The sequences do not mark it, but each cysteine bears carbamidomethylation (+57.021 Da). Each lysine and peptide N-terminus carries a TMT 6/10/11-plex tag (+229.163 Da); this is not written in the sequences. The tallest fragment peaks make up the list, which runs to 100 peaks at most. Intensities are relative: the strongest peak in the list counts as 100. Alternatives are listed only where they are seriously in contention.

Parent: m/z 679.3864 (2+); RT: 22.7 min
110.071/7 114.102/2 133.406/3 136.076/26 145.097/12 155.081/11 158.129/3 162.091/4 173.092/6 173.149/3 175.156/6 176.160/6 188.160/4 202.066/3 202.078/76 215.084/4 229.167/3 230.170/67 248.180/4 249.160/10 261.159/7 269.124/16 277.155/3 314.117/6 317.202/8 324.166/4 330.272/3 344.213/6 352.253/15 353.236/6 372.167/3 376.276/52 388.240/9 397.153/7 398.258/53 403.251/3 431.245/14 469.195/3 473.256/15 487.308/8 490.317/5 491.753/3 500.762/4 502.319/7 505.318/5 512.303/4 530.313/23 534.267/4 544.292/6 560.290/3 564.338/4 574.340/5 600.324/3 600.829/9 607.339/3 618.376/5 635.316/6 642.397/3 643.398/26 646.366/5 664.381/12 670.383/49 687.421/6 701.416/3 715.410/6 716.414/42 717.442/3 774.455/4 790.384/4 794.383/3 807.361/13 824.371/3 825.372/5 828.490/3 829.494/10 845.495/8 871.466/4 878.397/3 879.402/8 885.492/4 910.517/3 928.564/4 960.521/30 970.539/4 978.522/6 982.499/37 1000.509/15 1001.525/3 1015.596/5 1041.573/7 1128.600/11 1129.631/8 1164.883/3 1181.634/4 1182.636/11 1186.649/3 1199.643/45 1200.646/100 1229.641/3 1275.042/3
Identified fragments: [(230.170, "tag ion"), (317.202, "b1"), (376.276, "y1"), (388.240, "b2"), (487.308, "b3"), (574.340, "b4"), (670.383, "precursor-H2O++"), (687.421, "b5"), (774.455, "b6"), (845.495, "b7"), (871.466, "y6"), (970.539, "y7"), (982.499, "b8"), (1041.573, "y8")]
Best match: SAVSISADK with a sodium ion in place of a proton (+21.982 Da) (unlocalised)
Chance of being right: 90%
Observed mass: 1356.758 Da

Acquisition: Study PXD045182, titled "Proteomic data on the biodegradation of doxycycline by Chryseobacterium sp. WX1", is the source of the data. Sample origin: Chryseobacterium sp. P567. Conditions of this sample: strain: WX1; material: cells; time: 24 h; medium: doxycycline degradation medium. The sample was digested using trypsin. Instrument: Orbitrap Exploris 480 (fragmentation by HCD).